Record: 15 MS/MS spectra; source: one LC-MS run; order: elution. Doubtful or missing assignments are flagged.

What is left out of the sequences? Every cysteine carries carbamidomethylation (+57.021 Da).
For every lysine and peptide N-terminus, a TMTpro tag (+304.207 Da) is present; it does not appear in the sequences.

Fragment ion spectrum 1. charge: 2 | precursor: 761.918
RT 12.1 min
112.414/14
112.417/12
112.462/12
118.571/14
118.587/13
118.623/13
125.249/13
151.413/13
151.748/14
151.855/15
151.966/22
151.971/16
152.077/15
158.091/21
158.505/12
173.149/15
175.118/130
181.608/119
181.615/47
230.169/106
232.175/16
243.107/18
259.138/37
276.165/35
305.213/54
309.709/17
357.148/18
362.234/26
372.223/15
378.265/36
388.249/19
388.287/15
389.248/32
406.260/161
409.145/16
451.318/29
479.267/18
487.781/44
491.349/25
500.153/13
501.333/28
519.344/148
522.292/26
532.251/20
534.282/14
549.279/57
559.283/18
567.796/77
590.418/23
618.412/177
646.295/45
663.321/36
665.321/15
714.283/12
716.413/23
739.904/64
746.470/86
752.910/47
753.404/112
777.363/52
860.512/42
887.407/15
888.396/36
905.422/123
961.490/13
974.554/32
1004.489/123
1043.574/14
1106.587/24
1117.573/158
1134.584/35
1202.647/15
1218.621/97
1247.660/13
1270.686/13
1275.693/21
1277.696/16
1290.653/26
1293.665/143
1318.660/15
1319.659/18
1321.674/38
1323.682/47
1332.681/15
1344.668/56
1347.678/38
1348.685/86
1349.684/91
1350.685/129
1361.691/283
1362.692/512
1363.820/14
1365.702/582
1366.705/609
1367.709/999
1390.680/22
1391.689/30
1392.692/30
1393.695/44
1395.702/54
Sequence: TLVQNNCLTR
Confidence: 99%
Modified residues: only the fixed ones
Molecular formula: C57[13C]7H112N18[15N]2O20S
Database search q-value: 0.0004
From protein: SWI/SNF complex subunit SMARCC1 (SMARCC1, Q92922)
Fragment assignments:
175.118	y1
276.165	y2
389.248	y3
549.279	y4
663.321	y5
777.363	y6
905.422	y7
1004.489	y8
1117.573	y9
406.260	b1
519.344	b2
618.412	b3
746.470	b4
860.512	b5
974.554	b6
1134.584	b7
1247.660	b8
158.091	y1-NH3
259.138	y2-NH3
372.223	y3-NH3
532.251	y4-NH3
646.295	y5-NH3
887.407	y7-H2O
888.396	y7-NH3
501.333	b2-H2O
378.265	a1
491.349	a2
590.418	a3
1106.587	a7
752.910	precursor-H2O++
753.404	precursor-NH3++
357.148	internal-QNN
305.213	tag ion

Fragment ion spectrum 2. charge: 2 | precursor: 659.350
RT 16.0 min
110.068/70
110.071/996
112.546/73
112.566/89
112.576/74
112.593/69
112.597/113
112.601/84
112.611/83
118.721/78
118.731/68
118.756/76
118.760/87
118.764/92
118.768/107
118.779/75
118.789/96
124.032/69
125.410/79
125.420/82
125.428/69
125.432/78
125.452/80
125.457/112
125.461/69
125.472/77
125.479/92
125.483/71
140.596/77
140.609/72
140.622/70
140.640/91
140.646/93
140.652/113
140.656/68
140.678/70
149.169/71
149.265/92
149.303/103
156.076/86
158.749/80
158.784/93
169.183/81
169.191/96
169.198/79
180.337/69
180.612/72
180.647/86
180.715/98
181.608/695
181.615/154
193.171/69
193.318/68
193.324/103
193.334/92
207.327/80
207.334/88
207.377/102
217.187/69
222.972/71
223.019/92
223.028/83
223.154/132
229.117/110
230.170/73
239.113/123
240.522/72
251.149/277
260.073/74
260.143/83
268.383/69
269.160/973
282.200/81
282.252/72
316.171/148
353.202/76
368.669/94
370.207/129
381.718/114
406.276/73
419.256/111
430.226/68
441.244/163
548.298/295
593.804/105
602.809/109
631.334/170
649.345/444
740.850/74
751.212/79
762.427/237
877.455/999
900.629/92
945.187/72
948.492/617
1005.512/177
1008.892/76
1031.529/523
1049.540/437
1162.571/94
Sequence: NETLDATHL
Confidence: 99%
Modified residues: only the fixed ones
Molecular formula: C50[13C]7H93N13[15N]2O20
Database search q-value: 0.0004
From protein: Phenylalanine--tRNA ligase alpha subunit (FARSA, Q9Y285)
Fragment assignments:
269.160	y2
370.207	y3
441.244	y4
419.256	b1
548.298	b2
649.345	b3
762.427	b4
877.455	b5
948.492	b6
1049.540	b7
593.804	b8++
251.149	y2-H2O
631.334	b3-H2O
1031.529	b7-H2O
229.117	internal-LD
239.113	internal-TH
110.071	imm(H)

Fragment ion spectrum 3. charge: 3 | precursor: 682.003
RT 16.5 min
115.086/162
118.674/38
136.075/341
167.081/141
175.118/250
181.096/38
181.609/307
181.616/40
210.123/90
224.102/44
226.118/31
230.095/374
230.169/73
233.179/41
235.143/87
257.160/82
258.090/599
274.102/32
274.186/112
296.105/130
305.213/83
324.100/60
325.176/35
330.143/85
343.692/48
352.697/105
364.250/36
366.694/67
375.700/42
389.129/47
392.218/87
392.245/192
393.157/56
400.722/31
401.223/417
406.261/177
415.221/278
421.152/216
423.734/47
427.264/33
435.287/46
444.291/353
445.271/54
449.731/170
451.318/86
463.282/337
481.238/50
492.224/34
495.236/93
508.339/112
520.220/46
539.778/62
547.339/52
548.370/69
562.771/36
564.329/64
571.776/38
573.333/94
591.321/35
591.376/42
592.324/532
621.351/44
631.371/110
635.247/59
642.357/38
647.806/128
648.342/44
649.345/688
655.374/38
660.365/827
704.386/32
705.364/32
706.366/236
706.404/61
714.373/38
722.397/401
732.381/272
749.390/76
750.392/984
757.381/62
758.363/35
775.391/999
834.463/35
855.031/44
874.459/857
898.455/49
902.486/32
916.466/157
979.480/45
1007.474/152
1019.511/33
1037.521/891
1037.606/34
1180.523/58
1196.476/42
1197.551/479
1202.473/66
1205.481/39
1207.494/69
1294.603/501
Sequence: SAEGTPCYVDSEGIVR
Confidence: 99%
Modified residues: only the fixed ones
Molecular formula: C80[13C]7H139N21[15N]2O31S
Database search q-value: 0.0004
From protein: WD repeat and HMG-box DNA-binding protein 1 (WDHD1, O75717)
Fragment assignments:
175.118	y1
274.186	y2
444.291	y4
573.333	y5
660.365	y6
775.391	y7
874.459	y8
1037.521	y9
1197.551	y10
1294.603	y11
647.806	y11++
392.245	b1
463.282	b2
592.324	b3
649.345	b4
750.392	b5
1007.474	b7
257.160	y2-NH3
427.264	y4-NH3
642.357	y6-H2O
757.381	y7-H2O
758.363	y7-NH3
1019.511	y9-H2O
1180.523	y10-NH3
445.271	b2-H2O
732.381	b5-H2O
364.250	a1
435.287	a2
564.329	a3
621.351	a4
722.397	a5
979.480	a7
230.095	internal-PC-CO
258.090	internal-PC
274.102	internal-SEG
296.105	internal-CY-CO
324.100	internal-CY
389.129	internal-DSEG
421.152	internal-PCY
520.220	internal-PCYV
635.247	internal-PCYVD
136.075	imm(Y)
305.213	tag ion

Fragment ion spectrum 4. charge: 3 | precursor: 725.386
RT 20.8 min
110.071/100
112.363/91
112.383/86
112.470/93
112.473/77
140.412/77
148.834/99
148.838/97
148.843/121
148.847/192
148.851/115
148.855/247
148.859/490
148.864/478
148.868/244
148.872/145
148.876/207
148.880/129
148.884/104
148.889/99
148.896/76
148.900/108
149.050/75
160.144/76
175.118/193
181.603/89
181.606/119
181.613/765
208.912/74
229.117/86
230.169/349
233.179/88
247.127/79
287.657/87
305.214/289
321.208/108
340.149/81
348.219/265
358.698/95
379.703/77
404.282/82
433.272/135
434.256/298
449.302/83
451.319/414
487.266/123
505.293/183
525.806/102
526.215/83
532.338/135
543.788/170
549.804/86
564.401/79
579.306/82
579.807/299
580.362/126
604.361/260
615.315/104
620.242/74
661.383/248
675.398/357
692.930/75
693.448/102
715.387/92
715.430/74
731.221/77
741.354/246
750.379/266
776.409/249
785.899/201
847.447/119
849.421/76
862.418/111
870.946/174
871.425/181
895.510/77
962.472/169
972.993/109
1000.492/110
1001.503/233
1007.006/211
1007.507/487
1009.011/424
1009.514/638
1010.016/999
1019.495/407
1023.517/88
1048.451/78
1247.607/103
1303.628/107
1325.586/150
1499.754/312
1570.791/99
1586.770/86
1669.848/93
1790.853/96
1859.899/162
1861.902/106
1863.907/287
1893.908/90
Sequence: EAVAPVQEESDLEK + a sodium ion in place of a proton (+21.982 Da) (site open)
Confidence: 90%
From protein: Cytoplasmic dynein 1 intermediate chain 2 (DYNC1I2, Q13409)
Fragment assignments:
451.319	y1
580.362	y2
693.448	y3
895.510	y5
1303.628	y8
1499.754	y10
750.379	y10++
1570.791	y11
785.899	y11++
1669.848	y12
870.946	y13++
434.256	b1
505.293	b2
604.361	b3
675.398	b4
1007.507	y6-NH3
305.214	tag ion

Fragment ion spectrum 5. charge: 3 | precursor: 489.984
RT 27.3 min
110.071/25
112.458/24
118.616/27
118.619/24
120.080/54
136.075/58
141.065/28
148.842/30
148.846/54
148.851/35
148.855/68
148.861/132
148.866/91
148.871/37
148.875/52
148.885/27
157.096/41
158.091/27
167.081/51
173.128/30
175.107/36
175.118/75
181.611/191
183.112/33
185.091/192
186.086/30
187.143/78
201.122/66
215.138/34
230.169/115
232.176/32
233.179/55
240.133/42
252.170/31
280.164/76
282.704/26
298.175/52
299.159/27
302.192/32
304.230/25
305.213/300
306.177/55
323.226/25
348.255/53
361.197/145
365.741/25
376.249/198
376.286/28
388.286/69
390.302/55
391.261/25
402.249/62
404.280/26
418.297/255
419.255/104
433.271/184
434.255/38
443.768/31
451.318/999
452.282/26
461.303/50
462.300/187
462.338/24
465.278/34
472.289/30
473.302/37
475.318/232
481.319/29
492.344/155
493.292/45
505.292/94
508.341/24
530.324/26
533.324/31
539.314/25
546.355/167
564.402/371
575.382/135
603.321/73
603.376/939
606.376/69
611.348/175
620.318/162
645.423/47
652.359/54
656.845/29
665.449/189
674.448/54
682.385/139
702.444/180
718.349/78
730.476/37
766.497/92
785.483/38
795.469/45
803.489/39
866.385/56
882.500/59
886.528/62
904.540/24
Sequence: LGQVTTIK
Confidence: 99%
Modified residues: only the fixed ones
Molecular formula: C54[13C]14H120N12[15N]4O18
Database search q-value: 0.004
From protein: SUMO-activating enzyme subunit 2 (UBA2, Q9UBT2)
Fragment assignments:
451.318	y1
564.402	y2
282.704	y2++
665.449	y3
766.497	y4
418.297	b1
475.318	b2
603.376	b3
702.444	b4
803.489	b5
904.540	b6
785.483	b5-H2O
886.528	b6-H2O
390.302	a1
575.382	a3
674.448	a4
305.213	tag ion

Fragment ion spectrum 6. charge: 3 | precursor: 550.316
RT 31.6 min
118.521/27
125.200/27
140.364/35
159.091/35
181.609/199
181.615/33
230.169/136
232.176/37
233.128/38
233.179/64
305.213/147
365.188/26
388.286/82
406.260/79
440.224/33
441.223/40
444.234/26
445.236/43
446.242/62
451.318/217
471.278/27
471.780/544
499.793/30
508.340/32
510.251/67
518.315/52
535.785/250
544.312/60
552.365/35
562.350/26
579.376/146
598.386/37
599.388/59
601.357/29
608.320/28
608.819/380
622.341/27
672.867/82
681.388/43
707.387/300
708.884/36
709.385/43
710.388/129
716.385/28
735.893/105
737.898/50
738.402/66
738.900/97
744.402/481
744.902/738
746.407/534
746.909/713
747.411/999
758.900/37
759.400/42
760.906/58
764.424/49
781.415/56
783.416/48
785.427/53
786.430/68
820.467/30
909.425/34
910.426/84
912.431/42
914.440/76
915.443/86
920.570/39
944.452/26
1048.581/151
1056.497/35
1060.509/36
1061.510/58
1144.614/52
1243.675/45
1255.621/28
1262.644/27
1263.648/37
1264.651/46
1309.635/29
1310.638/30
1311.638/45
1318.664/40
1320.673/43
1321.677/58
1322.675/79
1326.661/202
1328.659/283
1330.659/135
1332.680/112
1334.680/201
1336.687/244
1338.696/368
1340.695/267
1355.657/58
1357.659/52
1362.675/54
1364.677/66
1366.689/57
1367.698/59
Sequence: TVSDLIDQK with a sodium ion in place of a proton (+21.982 Da); the site is not settled
Confidence: 40%
Competing matches: something else (60%)
Fragment assignments:
451.318	y1
579.376	y2
716.385	y3
471.780	y5++
1144.614	y7
1243.675	y8
622.341	y8++
406.260	b1
707.387	b4
820.467	b5
562.350	y2-NH3
544.312	precursor-H2O+++
305.213	tag ion

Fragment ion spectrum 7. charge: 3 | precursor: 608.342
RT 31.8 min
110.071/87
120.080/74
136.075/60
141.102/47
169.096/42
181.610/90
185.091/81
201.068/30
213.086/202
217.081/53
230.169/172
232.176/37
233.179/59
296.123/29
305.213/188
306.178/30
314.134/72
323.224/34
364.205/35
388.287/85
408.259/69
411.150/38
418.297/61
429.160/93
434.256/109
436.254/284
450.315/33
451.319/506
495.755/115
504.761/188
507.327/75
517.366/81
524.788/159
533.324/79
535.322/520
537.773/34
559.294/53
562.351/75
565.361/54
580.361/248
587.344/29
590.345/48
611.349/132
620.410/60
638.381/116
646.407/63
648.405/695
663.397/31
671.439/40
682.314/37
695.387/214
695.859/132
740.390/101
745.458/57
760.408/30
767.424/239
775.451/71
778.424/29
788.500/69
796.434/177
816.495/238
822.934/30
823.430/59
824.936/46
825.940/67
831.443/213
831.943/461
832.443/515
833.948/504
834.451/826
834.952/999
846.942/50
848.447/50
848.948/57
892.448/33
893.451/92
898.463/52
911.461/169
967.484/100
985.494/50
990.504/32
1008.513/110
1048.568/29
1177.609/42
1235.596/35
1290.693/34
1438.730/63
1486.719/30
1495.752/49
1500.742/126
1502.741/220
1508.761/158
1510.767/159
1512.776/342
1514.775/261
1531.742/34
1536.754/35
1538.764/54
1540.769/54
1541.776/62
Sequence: unassigned

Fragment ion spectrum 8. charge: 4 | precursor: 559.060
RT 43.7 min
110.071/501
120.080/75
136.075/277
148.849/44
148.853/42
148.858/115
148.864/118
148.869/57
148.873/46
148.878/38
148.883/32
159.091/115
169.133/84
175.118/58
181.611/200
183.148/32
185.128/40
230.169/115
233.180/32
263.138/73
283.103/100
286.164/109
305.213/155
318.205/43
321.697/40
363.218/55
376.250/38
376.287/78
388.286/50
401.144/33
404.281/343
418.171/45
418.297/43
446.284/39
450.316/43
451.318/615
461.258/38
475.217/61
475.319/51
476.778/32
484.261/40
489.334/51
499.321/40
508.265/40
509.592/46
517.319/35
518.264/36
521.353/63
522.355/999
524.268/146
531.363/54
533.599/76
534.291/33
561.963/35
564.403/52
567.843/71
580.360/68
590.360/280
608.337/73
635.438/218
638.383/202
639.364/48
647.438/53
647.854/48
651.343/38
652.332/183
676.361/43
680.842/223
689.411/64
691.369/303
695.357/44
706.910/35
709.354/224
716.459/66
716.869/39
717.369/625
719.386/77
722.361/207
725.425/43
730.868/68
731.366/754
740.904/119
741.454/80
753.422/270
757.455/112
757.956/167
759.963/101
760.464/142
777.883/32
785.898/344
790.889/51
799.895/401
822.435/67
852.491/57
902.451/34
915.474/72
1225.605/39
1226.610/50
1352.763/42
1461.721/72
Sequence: VWYVSNIDGTHIAK, carrying a sodium ion in place of a proton (+21.982 Da) at an undetermined site
Confidence: 90%
From protein: Glucose-6-phosphate isomerase (GPI, P06744)
Fragment assignments:
451.318	y1
522.355	y2
635.438	y3
534.291	y7++
647.854	y9++
691.369	y10++
740.904	y11++
822.435	y12++
915.474	y13++
404.281	b1
590.360	b2
753.422	b3
852.491	b4
1461.721	b10
799.895	b11++
790.889	b11-H2O++
376.287	a1
725.425	a3
185.128	internal-IA
263.138	internal-YV
110.071	imm(H)
136.075	imm(Y)
159.091	imm(W)
305.213	tag ion

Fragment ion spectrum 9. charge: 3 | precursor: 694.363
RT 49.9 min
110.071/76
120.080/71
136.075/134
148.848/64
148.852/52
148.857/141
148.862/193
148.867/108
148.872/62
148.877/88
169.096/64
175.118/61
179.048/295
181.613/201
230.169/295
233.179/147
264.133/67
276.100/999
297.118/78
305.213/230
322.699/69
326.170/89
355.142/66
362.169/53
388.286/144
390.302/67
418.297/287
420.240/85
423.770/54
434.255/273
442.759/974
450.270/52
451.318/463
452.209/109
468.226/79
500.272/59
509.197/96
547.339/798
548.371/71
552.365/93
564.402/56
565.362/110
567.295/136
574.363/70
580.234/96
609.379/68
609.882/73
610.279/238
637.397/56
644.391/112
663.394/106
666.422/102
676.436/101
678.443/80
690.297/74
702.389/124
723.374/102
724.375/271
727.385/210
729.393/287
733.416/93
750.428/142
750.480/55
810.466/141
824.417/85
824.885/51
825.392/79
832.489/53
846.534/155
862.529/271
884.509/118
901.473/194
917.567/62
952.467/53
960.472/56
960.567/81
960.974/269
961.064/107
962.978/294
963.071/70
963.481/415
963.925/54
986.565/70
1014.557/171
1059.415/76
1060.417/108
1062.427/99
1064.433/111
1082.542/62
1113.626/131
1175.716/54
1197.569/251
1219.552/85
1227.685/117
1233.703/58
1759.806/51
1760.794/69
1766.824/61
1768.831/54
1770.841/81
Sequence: ELWFSDDPNVTK with a sodium ion in place of a proton (+21.982 Da) (unlocalised)
Confidence: 90%
From protein: Apoptosis-inducing factor 1, mitochondrial (AIFM1, O95831)
Fragment assignments:
451.318	y1
552.365	y2
862.529	y5
500.272	y6++
824.417	y11++
434.255	b1
547.339	b2
733.416	b3
1082.542	b6
1219.552	b7
120.080	imm(F)
305.213	tag ion

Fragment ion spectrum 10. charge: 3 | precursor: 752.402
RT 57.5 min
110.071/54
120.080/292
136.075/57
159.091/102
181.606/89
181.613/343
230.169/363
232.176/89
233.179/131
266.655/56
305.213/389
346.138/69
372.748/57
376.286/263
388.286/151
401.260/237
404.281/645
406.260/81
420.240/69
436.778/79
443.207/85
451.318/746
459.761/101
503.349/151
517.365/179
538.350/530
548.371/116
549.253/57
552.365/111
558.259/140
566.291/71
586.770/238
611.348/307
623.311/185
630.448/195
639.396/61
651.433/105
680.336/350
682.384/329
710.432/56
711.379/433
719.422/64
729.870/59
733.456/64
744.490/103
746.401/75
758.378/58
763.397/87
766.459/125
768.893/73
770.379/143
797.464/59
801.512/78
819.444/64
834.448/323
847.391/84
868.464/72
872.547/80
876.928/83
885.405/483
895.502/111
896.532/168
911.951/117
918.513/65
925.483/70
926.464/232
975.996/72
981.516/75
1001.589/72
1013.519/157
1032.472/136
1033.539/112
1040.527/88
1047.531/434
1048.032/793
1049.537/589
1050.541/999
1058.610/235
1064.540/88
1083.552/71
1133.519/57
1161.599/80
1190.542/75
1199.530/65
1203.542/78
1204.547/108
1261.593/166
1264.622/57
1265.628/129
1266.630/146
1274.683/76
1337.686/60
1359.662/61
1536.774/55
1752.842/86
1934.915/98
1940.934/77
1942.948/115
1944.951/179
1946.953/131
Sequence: VVSEDFLQDVSASTK + a sodium ion in place of a proton (+21.982 Da) (site open)
Confidence: 90%
From protein: Poly [ADP-ribose] polymerase 1 (PARP1, P09874)
Fragment assignments:
451.318	y1
552.365	y2
639.396	y3
710.432	y4
797.464	y5
896.532	y6
1033.539	y7
1161.599	y8
1274.683	y9
711.379	y10++
1536.774	y11
768.893	y11++
1752.842	y13
876.928	y13++
926.464	y14++
404.281	b1
503.349	b2
719.422	b4
834.448	b5
981.516	b6
1359.662	b9
376.286	a1
746.401	precursor-H2O+++
120.080	imm(F)
305.213	tag ion

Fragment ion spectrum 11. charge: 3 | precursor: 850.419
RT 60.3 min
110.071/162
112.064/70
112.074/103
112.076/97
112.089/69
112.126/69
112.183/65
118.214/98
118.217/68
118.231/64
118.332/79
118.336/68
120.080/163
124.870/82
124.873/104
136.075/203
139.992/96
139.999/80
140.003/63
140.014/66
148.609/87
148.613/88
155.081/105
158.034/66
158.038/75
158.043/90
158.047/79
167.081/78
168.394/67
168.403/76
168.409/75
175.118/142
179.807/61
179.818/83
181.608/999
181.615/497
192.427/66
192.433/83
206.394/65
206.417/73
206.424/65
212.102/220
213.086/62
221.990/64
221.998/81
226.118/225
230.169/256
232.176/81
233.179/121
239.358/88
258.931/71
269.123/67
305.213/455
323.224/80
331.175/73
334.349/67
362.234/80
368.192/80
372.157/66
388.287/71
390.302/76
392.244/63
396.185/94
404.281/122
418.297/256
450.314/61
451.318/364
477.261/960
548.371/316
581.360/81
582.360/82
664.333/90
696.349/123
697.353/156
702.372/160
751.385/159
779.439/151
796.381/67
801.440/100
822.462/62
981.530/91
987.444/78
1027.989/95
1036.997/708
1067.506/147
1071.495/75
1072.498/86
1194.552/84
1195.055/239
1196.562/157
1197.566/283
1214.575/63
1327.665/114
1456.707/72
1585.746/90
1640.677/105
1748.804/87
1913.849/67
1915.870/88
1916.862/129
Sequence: no peptide assigned

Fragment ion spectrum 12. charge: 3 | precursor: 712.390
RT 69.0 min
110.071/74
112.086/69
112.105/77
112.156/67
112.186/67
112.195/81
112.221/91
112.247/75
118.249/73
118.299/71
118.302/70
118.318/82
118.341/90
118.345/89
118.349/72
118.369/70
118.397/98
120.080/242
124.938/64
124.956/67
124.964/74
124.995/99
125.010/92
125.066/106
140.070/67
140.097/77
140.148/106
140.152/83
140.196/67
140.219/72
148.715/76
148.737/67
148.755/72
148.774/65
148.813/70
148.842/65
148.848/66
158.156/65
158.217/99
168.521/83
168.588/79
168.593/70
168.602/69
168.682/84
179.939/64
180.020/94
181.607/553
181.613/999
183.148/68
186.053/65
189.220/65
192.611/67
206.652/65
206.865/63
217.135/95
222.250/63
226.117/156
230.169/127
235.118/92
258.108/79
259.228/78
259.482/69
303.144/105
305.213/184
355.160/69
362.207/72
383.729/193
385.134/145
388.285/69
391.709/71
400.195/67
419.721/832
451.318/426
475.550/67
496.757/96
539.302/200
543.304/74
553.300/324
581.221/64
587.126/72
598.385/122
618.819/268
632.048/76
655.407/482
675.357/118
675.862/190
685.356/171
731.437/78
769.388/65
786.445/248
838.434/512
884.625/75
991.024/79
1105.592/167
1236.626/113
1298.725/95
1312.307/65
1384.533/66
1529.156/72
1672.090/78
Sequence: RFDDPGLMLMGFK
Confidence: 99%
Modified residues: only the fixed ones
Molecular formula: C85[13C]14H157N19[15N]4O24S2
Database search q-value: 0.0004
From protein: X-ray repair cross-complementing protein 6 (XRCC6, P12956)
Fragment assignments:
451.318	y1
598.385	y2
655.407	y3
786.445	y4
362.207	b3++
838.434	b4
419.721	b4++
496.757	b6++
1105.592	b7
553.300	b7++
1236.626	b8
618.819	b8++
675.357	b9++
769.388	b11++
385.134	internal-DDPG
112.086	imm(R-NH3)
120.080	imm(F)
305.213	tag ion
675.862	b9++ isotope

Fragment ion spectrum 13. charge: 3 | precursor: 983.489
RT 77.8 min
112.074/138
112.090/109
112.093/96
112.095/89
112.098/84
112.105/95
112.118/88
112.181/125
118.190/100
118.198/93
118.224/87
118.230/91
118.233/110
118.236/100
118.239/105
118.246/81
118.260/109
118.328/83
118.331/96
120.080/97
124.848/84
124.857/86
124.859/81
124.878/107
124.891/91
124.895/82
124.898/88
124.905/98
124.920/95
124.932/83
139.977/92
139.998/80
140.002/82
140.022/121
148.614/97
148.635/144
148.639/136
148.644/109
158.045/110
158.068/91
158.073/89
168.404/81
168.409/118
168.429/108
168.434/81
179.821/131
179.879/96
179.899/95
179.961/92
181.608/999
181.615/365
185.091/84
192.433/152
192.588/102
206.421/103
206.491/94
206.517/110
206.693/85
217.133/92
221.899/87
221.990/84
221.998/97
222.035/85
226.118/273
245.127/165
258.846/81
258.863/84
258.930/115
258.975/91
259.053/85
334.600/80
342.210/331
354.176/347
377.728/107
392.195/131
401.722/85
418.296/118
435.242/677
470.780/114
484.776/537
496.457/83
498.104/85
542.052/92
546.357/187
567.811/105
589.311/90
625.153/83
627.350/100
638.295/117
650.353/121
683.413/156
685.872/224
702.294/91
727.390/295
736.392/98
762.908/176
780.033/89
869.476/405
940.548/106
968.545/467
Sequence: IQHADVPSFATAPFFYM(+15.99)PQQVAY
Confidence: 75%
Competing matches: something else (25%)
Fragment assignments:
418.296	b1
546.357	b2
683.413	b3
342.210	b3++
377.728	b4++
869.476	b5
435.242	b5++
968.545	b6
484.776	b6++
650.353	b9++
685.872	b10++
736.392	b11++
567.811	b8-H2O++
727.390	b11-H2O++
762.908	b12-H2O++
940.548	a6
354.176	internal-PQQ
392.195	internal-PFF
702.294	internal-PFFYM(+15.99)
120.080	imm(F)

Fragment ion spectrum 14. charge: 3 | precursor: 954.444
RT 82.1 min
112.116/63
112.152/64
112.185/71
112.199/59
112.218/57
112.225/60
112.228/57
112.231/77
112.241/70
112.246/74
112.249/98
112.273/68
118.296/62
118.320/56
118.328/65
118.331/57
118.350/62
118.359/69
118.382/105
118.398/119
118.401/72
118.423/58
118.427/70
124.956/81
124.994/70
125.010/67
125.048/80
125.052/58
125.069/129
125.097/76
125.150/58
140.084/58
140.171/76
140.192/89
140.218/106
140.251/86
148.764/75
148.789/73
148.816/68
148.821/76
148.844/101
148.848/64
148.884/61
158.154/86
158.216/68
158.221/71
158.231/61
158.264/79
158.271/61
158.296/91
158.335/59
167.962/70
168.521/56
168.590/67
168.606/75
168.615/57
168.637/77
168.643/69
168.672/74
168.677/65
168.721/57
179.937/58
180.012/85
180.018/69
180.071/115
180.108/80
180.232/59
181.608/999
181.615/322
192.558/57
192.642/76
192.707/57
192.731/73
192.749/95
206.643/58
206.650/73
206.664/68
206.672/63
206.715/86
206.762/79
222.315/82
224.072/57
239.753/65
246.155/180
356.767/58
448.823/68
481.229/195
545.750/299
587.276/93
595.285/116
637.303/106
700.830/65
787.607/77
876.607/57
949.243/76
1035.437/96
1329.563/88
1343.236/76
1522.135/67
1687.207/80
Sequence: ICHMDEVTQIFFGFEDEPDAR as its M+1 isotope
Confidence: 75%
Competing matches: something else (25%)
Fragment assignments:
246.155	y2
587.276	y5
1035.437	y9
1329.563	y11
481.229	b5++
545.750	b6++
595.285	b7++
700.830	b9-H2O++

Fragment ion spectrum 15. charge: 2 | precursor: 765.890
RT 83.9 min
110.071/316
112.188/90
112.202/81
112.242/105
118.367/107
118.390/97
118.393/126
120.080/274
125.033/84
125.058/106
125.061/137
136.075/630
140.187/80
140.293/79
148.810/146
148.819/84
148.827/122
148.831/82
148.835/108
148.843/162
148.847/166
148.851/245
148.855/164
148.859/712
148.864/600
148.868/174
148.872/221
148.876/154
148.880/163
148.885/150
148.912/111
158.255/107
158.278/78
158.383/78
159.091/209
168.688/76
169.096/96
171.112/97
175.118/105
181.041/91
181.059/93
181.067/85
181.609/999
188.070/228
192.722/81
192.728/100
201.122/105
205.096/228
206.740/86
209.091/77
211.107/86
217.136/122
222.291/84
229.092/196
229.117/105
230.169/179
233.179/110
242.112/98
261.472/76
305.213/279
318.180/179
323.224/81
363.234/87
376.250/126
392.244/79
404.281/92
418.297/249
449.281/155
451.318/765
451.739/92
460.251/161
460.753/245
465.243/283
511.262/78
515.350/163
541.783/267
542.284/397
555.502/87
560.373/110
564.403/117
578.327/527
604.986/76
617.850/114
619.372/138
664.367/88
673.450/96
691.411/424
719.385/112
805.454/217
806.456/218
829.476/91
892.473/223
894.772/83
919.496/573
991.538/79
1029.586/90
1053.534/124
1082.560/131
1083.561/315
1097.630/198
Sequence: CLLNNYMIW
Confidence: 99%
Modified residues: only the fixed ones
Molecular formula: C64[13C]7H108N14[15N]2O17S2
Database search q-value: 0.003
From protein: Endothelin-converting enzyme 1 (ECE1, P42892)
Fragment assignments:
205.096	y1
318.180	y2
465.243	b1
578.327	b2
691.411	b3
805.454	b4
919.496	b5
1082.560	b6
136.075	imm(Y)
159.091	imm(W)
305.213	tag ion
806.456	b4 isotope

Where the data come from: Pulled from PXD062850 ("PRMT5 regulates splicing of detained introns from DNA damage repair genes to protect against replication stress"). Organism: Homo sapiens. Recorded for this sample: material: Merkel cell carcinoma cells. Digestion of the proteins employed trypsin. Fragmentation by HCD; spectra measured on Orbitrap Eclipse.